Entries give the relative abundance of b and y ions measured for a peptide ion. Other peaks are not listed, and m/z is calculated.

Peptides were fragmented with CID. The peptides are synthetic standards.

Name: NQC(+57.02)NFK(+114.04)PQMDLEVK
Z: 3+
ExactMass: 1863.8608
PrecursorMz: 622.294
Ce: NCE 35
peak_list:
  - [243.11, 12, "b2"]
  - [246.18, 8, "y2"]
  - [375.22, 3, "y3"]
  - [403.14, 5, "b3"]
  - [431.72, 3, "y7++"]
  - [453.70, 17, "b6++"]
  - [480.25, 100, "y8++"]
  - [488.31, 6, "y4"]
  - [502.22, 2, "b7++"]
  - [517.18, 4, "b4"]
  - [566.25, 4, "b8++"]
  - [601.32, 27, "y9++"]
  - [603.33, 17, "y5"]
  - [631.77, 2, "b9++"]
  - [664.25, 33, "b5"]
  - [674.85, 7, "y10++"]
  - [689.29, 3, "b10++"]
  - [731.87, 12, "y11++"]
  - [734.38, 16, "y6"]
  - [745.83, 3, "b11++"]
  - [810.35, 2, "b12++"]
  - [811.89, 56, "y12++"]
  - [859.88, 3, "b13++"]
  - [862.43, 7, "y7"]
  - [875.92, 3, "y13++"]
  - [906.39, 33, "b6"]
  - [959.49, 80, "y8"]

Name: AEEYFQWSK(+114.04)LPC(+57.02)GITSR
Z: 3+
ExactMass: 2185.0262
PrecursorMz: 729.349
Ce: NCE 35
peak_list:
  - [262.15, 1, "y2"]
  - [330.13, 4, "b3"]
  - [363.20, 4, "y3"]
  - [395.70, 51, "y7++"]
  - [452.24, 19, "y8++"]
  - [476.28, 2, "y4"]
  - [493.19, 4, "b4"]
  - [533.30, 12, "y5"]
  - [573.31, 7, "y9++"]
  - [616.82, 19, "y10++"]
  - [640.26, 6, "b5"]
  - [642.29, 13, "b9++"]
  - [693.33, 15, "y6"]
  - [698.83, 32, "b10++"]
  - [709.86, 16, "y11++"]
  - [747.36, 3, "b11++"]
  - [768.32, 9, "b6"]
  - [773.89, 7, "y12++"]
  - [790.39, 100, "y7"]
  - [827.37, 3, "b12++"]
  - [847.43, 22, "y13++"]
  - [855.88, 1, "b13++"]
  - [903.47, 11, "y8"]
  - [928.96, 19, "y14++"]
  - [954.40, 12, "b7"]
  - [962.95, 2, "b15++"]
  - [993.48, 46, "y15++"]
  - [1006.46, 1, "b16++"]
  - [1041.43, 6, "b8"]
  - [1283.57, 6, "b9"]
  - [1396.65, 13, "b10"]

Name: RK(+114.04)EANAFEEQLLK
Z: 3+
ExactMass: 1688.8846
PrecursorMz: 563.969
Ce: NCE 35
peak_list:
  - [260.20, 9, "y2"]
  - [300.17, 2, "b4++"]
  - [357.19, 7, "b5++"]
  - [373.28, 7, "y3"]
  - [380.22, 3, "y6++"]
  - [392.71, 40, "b6++"]
  - [399.25, 7, "b2"]
  - [453.75, 51, "y7++"]
  - [466.24, 59, "b7++"]
  - [489.27, 9, "y8++"]
  - [501.34, 13, "y4"]
  - [528.29, 9, "b3"]
  - [530.76, 33, "b8++"]
  - [546.29, 26, "y9++"]
  - [581.81, 2, "y10++"]
  - [595.28, 9, "b9++"]
  - [599.33, 12, "b4"]
  - [630.38, 45, "y5"]
  - [659.31, 14, "b10++"]
  - [713.37, 17, "b5"]
  - [715.85, 52, "b11++"]
  - [759.42, 100, "y6"]
  - [767.40, 10, "y12++"]
  - [772.40, 73, "b12++"]
  - [784.41, 23, "b6"]
  - [906.49, 55, "y7"]
  - [931.47, 3, "b7"]
  - [977.53, 9, "y8"]
  - [1091.57, 1, "y9"]

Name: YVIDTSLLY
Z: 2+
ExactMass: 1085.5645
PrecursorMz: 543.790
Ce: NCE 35
peak_list:
  - [182.08, 40, "y1"]
  - [263.14, 6, "b2"]
  - [295.17, 17, "y2"]
  - [376.22, 4, "b3"]
  - [408.25, 4, "y3"]
  - [491.25, 3, "b4"]
  - [495.28, 18, "y4"]
  - [592.30, 20, "b5"]
  - [596.33, 3, "y5"]
  - [679.33, 5, "b6"]
  - [711.36, 6, "y6"]
  - [792.41, 24, "b7"]
  - [824.44, 5, "y7"]
  - [905.50, 100, "b8"]

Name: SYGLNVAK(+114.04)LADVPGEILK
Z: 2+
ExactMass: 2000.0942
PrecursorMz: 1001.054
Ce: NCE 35
peak_list:
  - [308.12, 2, "b3"]
  - [373.28, 3, "y3"]
  - [421.21, 1, "b4"]
  - [502.32, 2, "y4"]
  - [535.25, 2, "b5"]
  - [559.34, 3, "y5"]
  - [634.32, 6, "b6"]
  - [656.40, 100, "y6"]
  - [684.40, 2, "y12++"]
  - [705.36, 5, "b7"]
  - [733.93, 2, "y13++"]
  - [755.47, 47, "y7"]
  - [790.95, 6, "y14++"]
  - [814.92, 1, "b15++"]
  - [847.50, 3, "y15++"]
  - [870.49, 32, "y8"]
  - [871.46, 7, "b16++"]
  - [876.01, 14, "y16++"]
  - [928.00, 5, "b17++"]
  - [941.53, 51, "y9"]
  - [947.49, 21, "b8"]
  - [957.54, 3, "y17++"]
  - [1054.61, 45, "y10"]
  - [1060.58, 20, "b9"]
  - [1131.62, 17, "b10"]
  - [1246.64, 24, "b11"]
  - [1296.75, 28, "y11"]
  - [1345.71, 57, "b12"]
  - [1367.79, 37, "y12"]
  - [1442.76, 1, "b13"]
  - [1466.86, 8, "y13"]
  - [1580.90, 5, "y14"]
  - [1628.83, 4, "b15"]
  - [1741.91, 4, "b16"]
  - [1855.00, 2, "b17"]

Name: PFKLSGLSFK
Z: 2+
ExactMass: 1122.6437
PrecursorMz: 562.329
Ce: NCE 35
peak_list:
  - [245.13, 19, "b2"]
  - [276.16, 8, "y5++"]
  - [294.18, 5, "y2"]
  - [373.22, 15, "b3"]
  - [381.21, 10, "y3"]
  - [415.74, 1, "b8++"]
  - [440.27, 20, "y8++"]
  - [486.31, 27, "b4"]
  - [489.28, 4, "b9++"]
  - [494.30, 3, "y4"]
  - [513.80, 21, "y9++"]
  - [551.32, 13, "y5"]
  - [573.34, 5, "b5"]
  - [630.36, 2, "b6"]
  - [638.35, 65, "y6"]
  - [743.45, 10, "b7"]
  - [751.43, 100, "y7"]
  - [830.48, 7, "b8"]
  - [879.53, 74, "y8"]
  - [977.55, 13, "b9"]
  - [1026.60, 12, "y9"]

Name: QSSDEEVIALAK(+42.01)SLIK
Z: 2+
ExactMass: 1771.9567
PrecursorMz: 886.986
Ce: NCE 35
peak_list:
  - [260.20, 2, "y2"]
  - [373.28, 5, "y3"]
  - [418.16, 2, "b4"]
  - [443.29, 2, "y8++"]
  - [460.31, 31, "y4"]
  - [547.20, 3, "b5"]
  - [630.42, 53, "y5"]
  - [657.33, 2, "b12++"]
  - [676.24, 7, "b6"]
  - [700.85, 2, "b13++"]
  - [701.46, 100, "y6"]
  - [757.39, 11, "b14++"]
  - [775.31, 16, "b7"]
  - [813.93, 5, "b15++"]
  - [814.54, 63, "y7"]
  - [959.43, 20, "b9"]
  - [998.66, 87, "y9"]
  - [1072.52, 23, "b10"]
  - [1097.73, 32, "y10"]
  - [1143.55, 19, "b11"]
  - [1226.77, 18, "y11"]
  - [1313.66, 17, "b12"]
  - [1355.81, 9, "y12"]
  - [1400.69, 4, "b13"]
  - [1470.84, 3, "y13"]
  - [1513.77, 3, "b14"]
  - [1557.87, 8, "y14"]
  - [1626.86, 11, "b15"]

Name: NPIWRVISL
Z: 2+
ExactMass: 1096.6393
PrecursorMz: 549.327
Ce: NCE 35
peak_list:
  - [212.10, 9, "b2"]
  - [219.13, 58, "y2"]
  - [325.19, 39, "b3"]
  - [332.22, 6, "y3"]
  - [334.19, 2, "b5++"]
  - [383.72, 16, "b6++"]
  - [431.29, 8, "y4"]
  - [440.26, 46, "b7++"]
  - [443.78, 36, "y7++"]
  - [483.78, 64, "b8++"]
  - [492.31, 58, "y8++"]
  - [511.27, 13, "b4"]
  - [587.39, 29, "y5"]
  - [667.37, 10, "b5"]
  - [766.44, 23, "b6"]
  - [773.47, 93, "y6"]
  - [879.52, 100, "b7"]
  - [886.55, 17, "y7"]
  - [966.55, 8, "b8"]